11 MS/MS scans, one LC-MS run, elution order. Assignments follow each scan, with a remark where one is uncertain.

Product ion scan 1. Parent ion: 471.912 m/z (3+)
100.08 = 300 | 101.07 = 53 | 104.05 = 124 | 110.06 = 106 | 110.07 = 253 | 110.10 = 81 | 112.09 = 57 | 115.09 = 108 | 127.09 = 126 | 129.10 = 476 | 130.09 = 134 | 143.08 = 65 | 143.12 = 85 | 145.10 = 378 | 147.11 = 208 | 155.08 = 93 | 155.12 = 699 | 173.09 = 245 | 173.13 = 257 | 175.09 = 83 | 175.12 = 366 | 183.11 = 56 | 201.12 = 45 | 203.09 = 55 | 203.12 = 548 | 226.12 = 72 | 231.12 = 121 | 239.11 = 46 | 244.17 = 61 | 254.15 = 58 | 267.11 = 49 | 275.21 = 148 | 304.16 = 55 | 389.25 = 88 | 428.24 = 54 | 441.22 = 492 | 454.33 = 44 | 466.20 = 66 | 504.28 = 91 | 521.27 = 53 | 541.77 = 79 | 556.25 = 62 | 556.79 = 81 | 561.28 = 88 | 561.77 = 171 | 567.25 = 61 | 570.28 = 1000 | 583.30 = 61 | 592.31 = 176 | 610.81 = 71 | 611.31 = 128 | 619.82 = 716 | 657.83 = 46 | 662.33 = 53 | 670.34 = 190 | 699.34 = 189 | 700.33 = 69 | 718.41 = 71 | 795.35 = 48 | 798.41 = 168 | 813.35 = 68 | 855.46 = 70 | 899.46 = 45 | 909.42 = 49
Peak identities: 175.12 (y1) | 304.16 (y2) | 441.22 (y3) | 556.25 (y4) | 813.35 (y6) | 541.77 (y8^2) | 570.28 (y9^2) | 619.82 (y10^2) | 670.34 (y11^2) | 173.09 (b2) | 855.46 (b8) | 428.24 (b8^2) | 561.28 (y9-18^2) | 561.77 (y9-17^2) | 610.81 (y10-18^2) | 611.31 (y10-17^2) | 155.08 (b2-18) | 254.15 (b3-18) | 145.10 (a2) | 244.17 (a3) | 173.13 (int TV-28) | 183.11 (int TV-18) | 201.12 (int TV) | 239.11 (int HE-28) | 267.11 (int HE) | 101.07 (imm Q) | 110.07 (imm H) | 112.09 (imm R-17)
Best candidate: ATVGLRQEDHER at M+3
Chance of being right: 99%
Other contenders: none in contention
Calculated monoisotopic mass: 1409.7011 Da
Intensity explained: 51%
Bonds covered: 9 of 11
Order taken from the database: L5-R6, Q7-E8

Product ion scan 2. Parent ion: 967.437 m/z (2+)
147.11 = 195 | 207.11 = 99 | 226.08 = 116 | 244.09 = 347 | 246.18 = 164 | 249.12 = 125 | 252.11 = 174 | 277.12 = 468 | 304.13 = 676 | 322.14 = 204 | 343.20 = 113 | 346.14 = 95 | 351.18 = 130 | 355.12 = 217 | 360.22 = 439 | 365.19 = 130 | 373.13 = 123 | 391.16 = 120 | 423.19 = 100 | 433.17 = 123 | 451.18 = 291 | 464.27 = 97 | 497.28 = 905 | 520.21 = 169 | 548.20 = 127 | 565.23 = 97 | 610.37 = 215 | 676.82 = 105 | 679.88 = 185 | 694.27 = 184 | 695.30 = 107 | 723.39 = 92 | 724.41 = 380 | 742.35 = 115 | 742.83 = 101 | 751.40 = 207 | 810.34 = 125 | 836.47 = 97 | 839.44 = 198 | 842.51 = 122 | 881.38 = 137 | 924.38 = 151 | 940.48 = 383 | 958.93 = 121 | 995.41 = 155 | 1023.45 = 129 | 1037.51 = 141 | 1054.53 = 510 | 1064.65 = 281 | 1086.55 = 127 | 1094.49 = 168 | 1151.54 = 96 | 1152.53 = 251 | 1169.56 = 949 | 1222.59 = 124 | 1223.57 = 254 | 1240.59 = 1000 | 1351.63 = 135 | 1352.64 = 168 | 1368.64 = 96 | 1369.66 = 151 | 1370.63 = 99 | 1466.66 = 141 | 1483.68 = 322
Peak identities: 147.11 (y1) | 246.18 (y2) | 360.22 (y3) | 497.28 (y4) | 610.37 (y5) | 724.41 (y6) | 839.44 (y7) | 940.48 (y8) | 1054.53 (y9) | 1169.56 (y10) | 1240.59 (y11) | 1483.68 (y13) | 742.35 (y13^2) | 322.14 (b3) | 451.18 (b4) | 565.23 (b5) | 694.27 (b6) | 343.20 (y3-17) | 1037.51 (y9-17) | 1151.54 (y10-18) | 1152.53 (y10-17) | 1222.59 (y11-18) | 1223.57 (y11-17) | 1351.63 (y12-18) | 1466.66 (y13-17) | 304.13 (b3-18) | 433.17 (b4-18) | 548.20 (b5-17) | 423.19 (a4) | 958.93 (precursor-17^2) | 226.08 (int EN-18) | 244.09 (int EN) | 249.12 (int FE-28) | 252.11 (int HN) | 277.12 (int FE) | 351.18 (int HNV) | 355.12 (int ENQ[+0.9840]-18) | 365.19 (int NIH) | 373.13 (int ENQ[+0.9840]) | 391.16 (int FEN) | 464.27 (int IHNV) | 520.21 (int FENQ[+0.9840]) | 1352.64 (y12-18+i)
Best candidate: SSFENQ[+0.9840]AN[+0.9840]NTDNIHNVK
Chance of being right: 75%
Other contenders: SSFEN[+0.9840]QAN[+0.9840]NTDNIHNVK 15%; SSFENQ[+0.9840]ANN[+0.9840]TDNIHNVK 5%
Too few site-determining ions to place the modification firmly.

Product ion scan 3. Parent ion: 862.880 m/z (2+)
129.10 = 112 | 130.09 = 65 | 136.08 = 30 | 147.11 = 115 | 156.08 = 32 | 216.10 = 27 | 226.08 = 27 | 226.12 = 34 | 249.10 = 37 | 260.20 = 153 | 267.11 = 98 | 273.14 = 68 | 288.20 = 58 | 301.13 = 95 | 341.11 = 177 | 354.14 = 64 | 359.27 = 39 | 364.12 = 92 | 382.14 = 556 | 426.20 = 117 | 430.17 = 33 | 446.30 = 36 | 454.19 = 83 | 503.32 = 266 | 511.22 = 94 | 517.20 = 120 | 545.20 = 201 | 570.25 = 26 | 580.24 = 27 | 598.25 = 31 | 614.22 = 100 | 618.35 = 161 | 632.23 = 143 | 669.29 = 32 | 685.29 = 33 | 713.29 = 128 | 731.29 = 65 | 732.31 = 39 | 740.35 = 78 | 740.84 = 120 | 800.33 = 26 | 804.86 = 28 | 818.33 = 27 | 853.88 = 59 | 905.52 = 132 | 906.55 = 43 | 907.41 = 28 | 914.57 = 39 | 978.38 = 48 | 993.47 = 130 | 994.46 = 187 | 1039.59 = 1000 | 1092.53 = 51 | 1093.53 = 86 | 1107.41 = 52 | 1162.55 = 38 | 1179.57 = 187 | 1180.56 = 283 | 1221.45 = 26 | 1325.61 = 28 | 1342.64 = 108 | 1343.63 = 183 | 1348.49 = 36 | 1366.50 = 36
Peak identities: 147.11 (y1) | 260.20 (y2) | 359.27 (y3) | 446.30 (y4) | 503.32 (y5) | 618.35 (y6) | 907.41 (y8) | 994.46 (y9) | 1093.53 (y10) | 1180.56 (y11) | 1343.63 (y12) | 740.84 (y13^2) | 382.14 (b3) | 545.20 (b4) | 632.23 (b5) | 731.29 (b6) | 818.33 (b7) | 978.38 (b8) | 1107.41 (b9) | 1366.50 (b12) | 129.10 (y1-18) | 130.09 (y1-17) | 1162.55 (y11-18) | 1325.61 (y12-18) | 364.12 (b3-18) | 614.22 (b5-18) | 713.29 (b6-18) | 800.33 (b7-18) | 1348.49 (b12-18) | 354.14 (a3) | 517.20 (a4) | 853.88 (precursor-18^2) | 249.10 (int EH-18) | 267.11 (int EH) | 273.14 (int HY-28) | 301.13 (int HY) | 430.17 (int EHY) | 136.08 (imm Y)
Best candidate: DEHYSVSC[+57.0215]Q[+0.9840]N[+0.9840]GSVLK
Chance of being right: 99%
Other contenders: none in contention
Calculated monoisotopic mass: 1723.7359 Da
Intensity explained: 60%
Bonds covered: 13 of 14
Order taken from the database: D1-E2

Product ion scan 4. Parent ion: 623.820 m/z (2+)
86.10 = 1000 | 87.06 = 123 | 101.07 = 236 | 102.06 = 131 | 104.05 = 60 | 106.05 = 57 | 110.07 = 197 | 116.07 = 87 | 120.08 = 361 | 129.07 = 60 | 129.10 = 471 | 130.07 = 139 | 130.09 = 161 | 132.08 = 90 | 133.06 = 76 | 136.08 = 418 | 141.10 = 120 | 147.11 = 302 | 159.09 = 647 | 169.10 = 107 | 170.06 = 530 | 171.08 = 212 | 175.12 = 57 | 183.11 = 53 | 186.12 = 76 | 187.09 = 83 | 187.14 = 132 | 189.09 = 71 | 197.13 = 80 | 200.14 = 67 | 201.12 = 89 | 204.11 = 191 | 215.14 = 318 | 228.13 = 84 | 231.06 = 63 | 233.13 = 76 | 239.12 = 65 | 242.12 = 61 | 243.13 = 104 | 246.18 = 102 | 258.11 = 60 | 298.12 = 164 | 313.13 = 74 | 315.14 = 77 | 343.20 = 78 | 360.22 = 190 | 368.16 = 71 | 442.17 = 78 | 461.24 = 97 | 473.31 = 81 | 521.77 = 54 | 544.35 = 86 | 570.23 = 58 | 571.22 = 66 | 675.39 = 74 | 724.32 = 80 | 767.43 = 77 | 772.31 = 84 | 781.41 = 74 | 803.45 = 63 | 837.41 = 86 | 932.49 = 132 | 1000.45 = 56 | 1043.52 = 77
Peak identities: 147.11 (y1) | 246.18 (y2) | 360.22 (y3) | 473.31 (y4) | 544.35 (y5) | 675.39 (y6) | 803.45 (y7) | 932.49 (y8) | 315.14 (b2) | 129.10 (y1-18) | 130.09 (y1-17) | 343.20 (y3-17) | 1043.52 (y9-17) | 521.77 (y9-18^2) | 298.12 (b2-17) | 86.10 (imm L/I) | 87.06 (imm N) | 101.07 (imm Q) | 102.06 (imm E) | 104.05 (imm M) | 159.09 (imm W)
Best candidate: WQEQMAINVK
Chance of being right: 99%
Other contenders: none in contention
Calculated monoisotopic mass: 1245.6176 Da
Intensity explained: 46%
Bonds covered: 8 of 9
Order taken from the database: W1-Q2

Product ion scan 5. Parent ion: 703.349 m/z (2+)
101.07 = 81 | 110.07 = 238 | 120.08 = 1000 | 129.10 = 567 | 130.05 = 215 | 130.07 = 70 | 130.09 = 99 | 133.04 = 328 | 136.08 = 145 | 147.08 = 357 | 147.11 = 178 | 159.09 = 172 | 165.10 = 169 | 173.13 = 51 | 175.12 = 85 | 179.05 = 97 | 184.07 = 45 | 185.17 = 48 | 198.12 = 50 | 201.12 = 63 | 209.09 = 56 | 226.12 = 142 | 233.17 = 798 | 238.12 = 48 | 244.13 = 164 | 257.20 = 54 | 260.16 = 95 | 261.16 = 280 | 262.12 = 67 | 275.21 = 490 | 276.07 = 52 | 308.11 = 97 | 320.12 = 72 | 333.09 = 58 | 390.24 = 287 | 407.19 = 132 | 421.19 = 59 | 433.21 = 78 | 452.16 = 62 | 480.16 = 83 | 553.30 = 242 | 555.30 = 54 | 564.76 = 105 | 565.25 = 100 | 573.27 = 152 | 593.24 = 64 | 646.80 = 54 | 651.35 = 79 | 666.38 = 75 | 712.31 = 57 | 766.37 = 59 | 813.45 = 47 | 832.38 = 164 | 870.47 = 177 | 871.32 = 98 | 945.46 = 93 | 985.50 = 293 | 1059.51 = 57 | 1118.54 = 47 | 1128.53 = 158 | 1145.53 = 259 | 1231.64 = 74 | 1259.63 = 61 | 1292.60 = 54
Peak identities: 147.11 (y1) | 275.21 (y2) | 390.24 (y3) | 553.30 (y4) | 666.38 (y5) | 813.45 (y6) | 870.47 (y7) | 985.50 (y8) | 1145.53 (y9) | 573.27 (y9^2) | 1292.60 (y10) | 646.80 (y10^2) | 261.16 (b2) | 421.19 (b3) | 593.24 (b5) | 129.10 (y1-18) | 130.09 (y1-17) | 257.20 (y2-18) | 233.17 (a2) | 244.13 (int DK) | 276.07 (int C[+57.0215]N[+0.9840]) | 308.11 (int FC[+57.0215]) | 320.12 (int N[+0.9840]GF) | 333.09 (int C[+57.0215]N[+0.9840]G) | 407.19 (int YDK) | 433.21 (int N[+0.9840]GFI) | 480.16 (int FC[+57.0215]N[+0.9840]G) | 120.08 (imm F) | 133.04 (imm C(cam)) | 136.08 (imm Y)
Best candidate: IFC[+57.0215]N[+0.9840]GFIYDKK
Chance of being right: 99%
Other contenders: none in contention
Calculated monoisotopic mass: 1404.6748 Da
Intensity explained: 65%
Bonds covered: 10 of 10
Order taken from the database: none

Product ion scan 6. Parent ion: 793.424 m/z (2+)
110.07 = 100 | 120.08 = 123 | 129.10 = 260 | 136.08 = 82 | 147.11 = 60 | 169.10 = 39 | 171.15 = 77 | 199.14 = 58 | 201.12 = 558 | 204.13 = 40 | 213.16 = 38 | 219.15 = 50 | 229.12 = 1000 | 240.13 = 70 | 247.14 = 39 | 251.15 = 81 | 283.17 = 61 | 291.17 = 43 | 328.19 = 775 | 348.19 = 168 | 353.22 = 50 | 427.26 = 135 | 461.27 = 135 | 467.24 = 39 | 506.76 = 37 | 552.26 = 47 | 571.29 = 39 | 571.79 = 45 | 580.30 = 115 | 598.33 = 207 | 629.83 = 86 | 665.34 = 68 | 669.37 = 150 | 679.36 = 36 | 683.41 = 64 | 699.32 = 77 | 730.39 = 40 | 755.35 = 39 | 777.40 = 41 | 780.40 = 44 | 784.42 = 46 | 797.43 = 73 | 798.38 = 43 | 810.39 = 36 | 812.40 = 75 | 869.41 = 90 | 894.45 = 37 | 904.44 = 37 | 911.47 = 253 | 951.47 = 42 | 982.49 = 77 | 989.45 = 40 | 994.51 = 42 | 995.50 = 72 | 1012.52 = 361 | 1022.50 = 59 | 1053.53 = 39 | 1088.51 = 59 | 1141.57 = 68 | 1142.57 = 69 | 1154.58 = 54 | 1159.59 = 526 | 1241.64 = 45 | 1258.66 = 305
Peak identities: 147.11 (y1) | 204.13 (y2) | 291.17 (y3) | 348.19 (y4) | 461.27 (y5) | 598.33 (y6) | 669.37 (y7) | 797.43 (y8) | 911.47 (y9) | 1012.52 (y10) | 506.76 (y10^2) | 1159.59 (y11) | 580.30 (y11^2) | 1258.66 (y12) | 629.83 (y12^2) | 679.36 (y13^2) | 229.12 (b2) | 328.19 (b3) | 427.26 (b4) | 129.10 (y1-18) | 780.40 (y8-17) | 894.45 (y9-17) | 994.51 (y10-18) | 995.50 (y10-17) | 1141.57 (y11-18) | 1142.57 (y11-17) | 571.29 (y11-18^2) | 571.79 (y11-17^2) | 1241.64 (y12-17) | 201.12 (a2) | 784.42 (precursor-18^2) | 171.15 (int VV-28) | 199.14 (int VV) | 213.16 (int LV) | 219.15 (int VF-28) | 247.14 (int VF) | 251.15 (int HL) | 110.07 (imm H) | 120.08 (imm F)
Best candidate: DLVVFTNQAHLGSGK
Chance of being right: 99%
Other contenders: none in contention
Calculated monoisotopic mass: 1584.8260 Da
Intensity explained: 82%
Bonds covered: 13 of 14
Order taken from the database: D1-L2

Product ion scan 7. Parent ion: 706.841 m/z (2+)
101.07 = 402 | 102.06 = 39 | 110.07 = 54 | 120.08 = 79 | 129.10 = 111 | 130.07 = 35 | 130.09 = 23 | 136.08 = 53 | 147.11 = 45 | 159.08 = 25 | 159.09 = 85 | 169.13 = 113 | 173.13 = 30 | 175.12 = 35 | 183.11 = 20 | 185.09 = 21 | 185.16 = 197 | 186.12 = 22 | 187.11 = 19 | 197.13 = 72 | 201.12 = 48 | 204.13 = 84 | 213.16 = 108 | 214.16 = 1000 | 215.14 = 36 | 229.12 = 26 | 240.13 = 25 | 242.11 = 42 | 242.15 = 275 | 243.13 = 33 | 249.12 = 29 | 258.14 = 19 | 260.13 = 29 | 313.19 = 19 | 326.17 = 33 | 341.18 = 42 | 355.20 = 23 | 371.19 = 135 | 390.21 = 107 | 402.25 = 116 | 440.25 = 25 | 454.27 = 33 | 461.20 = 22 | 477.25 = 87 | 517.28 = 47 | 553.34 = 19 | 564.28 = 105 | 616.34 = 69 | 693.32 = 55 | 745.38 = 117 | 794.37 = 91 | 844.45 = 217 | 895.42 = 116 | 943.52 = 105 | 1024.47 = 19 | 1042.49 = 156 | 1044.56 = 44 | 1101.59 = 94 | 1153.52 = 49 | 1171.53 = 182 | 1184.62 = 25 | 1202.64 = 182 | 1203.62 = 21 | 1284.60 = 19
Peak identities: 147.11 (y1) | 204.13 (y2) | 390.21 (y3) | 477.25 (y4) | 564.28 (y5) | 693.32 (y6) | 794.37 (y7) | 895.42 (y8) | 1042.49 (y9) | 1171.53 (y10) | 242.15 (b2) | 371.19 (b3) | 129.10 (y1-18) | 130.09 (y1-17) | 186.12 (y2-18) | 187.11 (y2-17) | 1024.47 (y9-18) | 1153.52 (y10-18) | 101.07 (a1) | 214.16 (a2) | 215.14 (int LE-28) | 243.13 (int LE) | 249.12 (int FT) | 102.06 (imm E) | 120.08 (imm F) | 159.09 (imm W)
Best candidate: [+57.0215]-ALEFTTESSWGK
Chance of being right: 70%
Other contenders: none in contention

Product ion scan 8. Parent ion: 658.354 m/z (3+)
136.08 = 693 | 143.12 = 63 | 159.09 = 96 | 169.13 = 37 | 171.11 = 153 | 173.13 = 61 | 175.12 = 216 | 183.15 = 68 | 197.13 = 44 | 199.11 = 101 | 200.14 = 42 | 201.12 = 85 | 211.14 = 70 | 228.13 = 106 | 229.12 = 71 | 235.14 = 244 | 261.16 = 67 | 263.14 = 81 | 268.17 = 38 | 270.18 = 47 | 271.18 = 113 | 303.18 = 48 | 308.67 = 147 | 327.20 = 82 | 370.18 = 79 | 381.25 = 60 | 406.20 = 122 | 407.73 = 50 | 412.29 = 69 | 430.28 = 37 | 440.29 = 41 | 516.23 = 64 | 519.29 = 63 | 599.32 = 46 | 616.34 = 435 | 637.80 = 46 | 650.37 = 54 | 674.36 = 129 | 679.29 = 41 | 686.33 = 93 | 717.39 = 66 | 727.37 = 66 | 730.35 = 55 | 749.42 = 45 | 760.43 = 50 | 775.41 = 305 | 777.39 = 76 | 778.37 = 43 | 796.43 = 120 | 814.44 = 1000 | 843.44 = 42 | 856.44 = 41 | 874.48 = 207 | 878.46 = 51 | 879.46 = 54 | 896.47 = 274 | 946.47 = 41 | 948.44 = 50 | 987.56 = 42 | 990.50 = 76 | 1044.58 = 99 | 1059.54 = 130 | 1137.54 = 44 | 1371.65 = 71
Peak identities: 175.12 (y1) | 406.20 (y4) | 519.29 (y5) | 616.34 (y6) | 308.67 (y6^2) | 717.39 (y7) | 814.44 (y8) | 407.73 (y8^2) | 211.14 (b2) | 381.25 (b4) | 896.47 (b9) | 1059.54 (b10) | 599.32 (y6-17) | 796.43 (y8-18) | 749.42 (b8-18) | 878.46 (b9-18) | 183.15 (a2) | 143.12 (int VA-28) | 169.13 (int PV-28) | 171.11 (int VA) | 173.13 (int IS-28) | 197.13 (int PV) | 199.11 (int PT) | 201.12 (int IS) | 235.14 (int YV-28) | 263.14 (int YV) | 268.17 (int PVA) | 516.23 (int PSTTE) | 679.29 (int PSTTEY) | 136.08 (imm Y) | 879.46 (b9-18+i)
Best candidate: LPVAPSTTEYVPTPISGSR at M+1
Chance of being right: 99%
Other contenders: none in contention
Calculated monoisotopic mass: 1971.0313 Da
Intensity explained: 65%
Bonds covered: 10 of 18
Order taken from the database: L1-P2, V3-A4, P5-E9, S16-S18

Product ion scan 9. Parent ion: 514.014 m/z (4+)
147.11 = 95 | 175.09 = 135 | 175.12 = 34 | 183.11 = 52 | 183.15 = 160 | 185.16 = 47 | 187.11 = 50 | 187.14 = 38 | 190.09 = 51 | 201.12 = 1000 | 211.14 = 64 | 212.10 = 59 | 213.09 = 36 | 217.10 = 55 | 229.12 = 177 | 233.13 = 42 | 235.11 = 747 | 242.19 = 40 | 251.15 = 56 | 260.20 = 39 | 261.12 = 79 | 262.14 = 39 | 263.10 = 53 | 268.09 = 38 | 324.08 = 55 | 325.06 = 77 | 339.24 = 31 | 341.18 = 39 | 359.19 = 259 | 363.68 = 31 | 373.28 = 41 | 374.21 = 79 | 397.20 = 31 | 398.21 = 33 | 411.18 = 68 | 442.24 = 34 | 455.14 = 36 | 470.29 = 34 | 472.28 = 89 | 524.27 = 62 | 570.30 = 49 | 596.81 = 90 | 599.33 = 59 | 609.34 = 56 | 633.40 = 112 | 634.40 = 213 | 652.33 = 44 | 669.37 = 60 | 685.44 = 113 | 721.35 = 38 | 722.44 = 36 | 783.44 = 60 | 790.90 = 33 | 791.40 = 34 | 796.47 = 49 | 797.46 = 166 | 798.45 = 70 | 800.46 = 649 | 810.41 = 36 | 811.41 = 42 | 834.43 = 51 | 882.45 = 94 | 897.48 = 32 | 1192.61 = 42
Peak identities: 147.11 (y1) | 359.19 (y3) | 472.28 (y4) | 609.34 (y5) | 882.45 (y7) | 1192.61 (y10) | 596.81 (y10^2) | 398.21 (y10^3) | 790.90 (y13^2) | 263.10 (b2) | 341.18 (y3-18) | 652.33 (y11-18^2) | 235.11 (a2) | 339.24 (int PLK) | 411.18 (int C[+57.0215]IH) | 524.27 (int C[+57.0215]IHL) | 599.33 (int PLKME) | 721.35 (int PNVC[+57.0215]IH) | 791.40 (y13^2+i)
Best candidate: DFPLKMEPNVC[+57.0215]IHLPDK
Chance of being right: 99%
Other contenders: none in contention
Calculated monoisotopic mass: 2052.0173 Da
Intensity explained: 31%
Bonds covered: 8 of 16
Order taken from the database: D1-F2, P3-L4, K5-E7, P8-V10, C11-I12, P15-D16

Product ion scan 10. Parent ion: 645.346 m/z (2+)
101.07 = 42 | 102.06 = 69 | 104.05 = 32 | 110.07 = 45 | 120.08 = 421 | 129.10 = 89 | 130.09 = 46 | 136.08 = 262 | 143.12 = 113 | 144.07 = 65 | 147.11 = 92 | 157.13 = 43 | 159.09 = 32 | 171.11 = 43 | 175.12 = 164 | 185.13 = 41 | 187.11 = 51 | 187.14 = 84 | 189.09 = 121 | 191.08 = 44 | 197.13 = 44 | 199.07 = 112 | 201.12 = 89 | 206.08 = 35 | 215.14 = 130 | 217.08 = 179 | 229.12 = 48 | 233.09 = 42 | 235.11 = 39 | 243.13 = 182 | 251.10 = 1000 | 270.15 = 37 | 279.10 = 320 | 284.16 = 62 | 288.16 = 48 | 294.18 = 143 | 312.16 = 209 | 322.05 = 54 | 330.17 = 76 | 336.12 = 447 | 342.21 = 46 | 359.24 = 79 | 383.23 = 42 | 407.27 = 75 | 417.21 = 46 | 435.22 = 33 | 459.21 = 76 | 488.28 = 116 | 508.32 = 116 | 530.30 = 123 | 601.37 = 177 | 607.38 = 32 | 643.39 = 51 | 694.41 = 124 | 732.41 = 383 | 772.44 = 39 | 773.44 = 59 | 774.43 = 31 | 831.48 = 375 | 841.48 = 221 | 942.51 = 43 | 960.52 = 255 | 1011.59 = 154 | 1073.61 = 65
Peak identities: 175.12 (y1) | 359.24 (y3) | 488.28 (y4) | 601.37 (y5) | 732.41 (y6) | 831.48 (y7) | 960.52 (y8) | 1073.61 (y9) | 217.08 (b2) | 330.17 (b3) | 459.21 (b4) | 942.51 (y8-18) | 199.07 (b2-18) | 312.16 (b3-18) | 189.09 (a2) | 342.21 (int LEV) | 102.06 (imm E) | 104.05 (imm M)
Best candidate: DTLEVMLEALR
Chance of being right: 99%
Other contenders: none in contention
Calculated monoisotopic mass: 1288.6697 Da
Intensity explained: 32%
Bonds covered: 8 of 10
Order taken from the database: D1-T2, A9-L10

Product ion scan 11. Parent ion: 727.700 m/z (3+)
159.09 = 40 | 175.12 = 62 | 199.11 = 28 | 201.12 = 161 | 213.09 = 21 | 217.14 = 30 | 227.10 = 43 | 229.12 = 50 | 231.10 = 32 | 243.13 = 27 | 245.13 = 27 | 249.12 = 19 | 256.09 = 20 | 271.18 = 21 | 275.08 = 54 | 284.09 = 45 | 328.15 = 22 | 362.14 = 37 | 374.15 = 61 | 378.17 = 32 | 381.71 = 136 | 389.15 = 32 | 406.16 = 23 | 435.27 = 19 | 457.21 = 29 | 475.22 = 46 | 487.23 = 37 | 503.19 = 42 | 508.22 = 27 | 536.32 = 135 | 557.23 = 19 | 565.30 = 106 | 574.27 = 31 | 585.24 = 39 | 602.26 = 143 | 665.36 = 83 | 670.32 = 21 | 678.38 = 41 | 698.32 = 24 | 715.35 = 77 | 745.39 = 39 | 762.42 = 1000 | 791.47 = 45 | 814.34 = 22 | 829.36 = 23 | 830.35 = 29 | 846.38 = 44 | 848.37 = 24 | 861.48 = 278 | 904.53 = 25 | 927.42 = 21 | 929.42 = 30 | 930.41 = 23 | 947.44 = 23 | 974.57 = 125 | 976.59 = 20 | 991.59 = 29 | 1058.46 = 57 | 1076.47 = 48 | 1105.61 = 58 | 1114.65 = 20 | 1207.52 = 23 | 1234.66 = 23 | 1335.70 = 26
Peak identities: 175.12 (y1) | 435.27 (y3) | 536.32 (y4) | 665.36 (y5) | 762.42 (y6) | 381.71 (y6^2) | 861.48 (y7) | 974.57 (y8) | 1105.61 (y9) | 1234.66 (y10) | 1335.70 (y11) | 229.12 (b2) | 389.15 (b3) | 503.19 (b4) | 602.26 (b5) | 715.35 (b6) | 846.38 (b7) | 947.44 (b8) | 1076.47 (b9) | 1207.52 (b10) | 271.18 (y2-17) | 745.39 (y6-17) | 585.24 (b5-17) | 698.32 (b6-17) | 829.36 (b7-17) | 929.42 (b8-18) | 930.41 (b8-17) | 1058.46 (b9-18) | 201.12 (a2) | 199.11 (int PE-28) | 213.09 (int TE-18) | 217.14 (int LM-28) | 227.10 (int PE) | 231.10 (int TE) | 245.13 (int LM) | 249.12 (int TF) | 275.08 (int C[+57.0215]N) | 328.15 (int PET) | 362.14 (int MTE) | 374.15 (int C[+57.0215]NV) | 378.17 (int ETF) | 475.22 (int LMTE) | 487.23 (int IC[+57.0215]NV)
Best candidate: DIC[+57.0215]NVLMTEMIVPETFIR
Chance of being right: 99%
Other contenders: none in contention
Calculated monoisotopic mass: 2180.0680 Da
Intensity explained: 83%
Bonds covered: 15 of 17
Order taken from the database: D1-I2, F16-I17

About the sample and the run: Enzymatic digestion was performed using trypsin. The spectra were recorded on Q Exactive.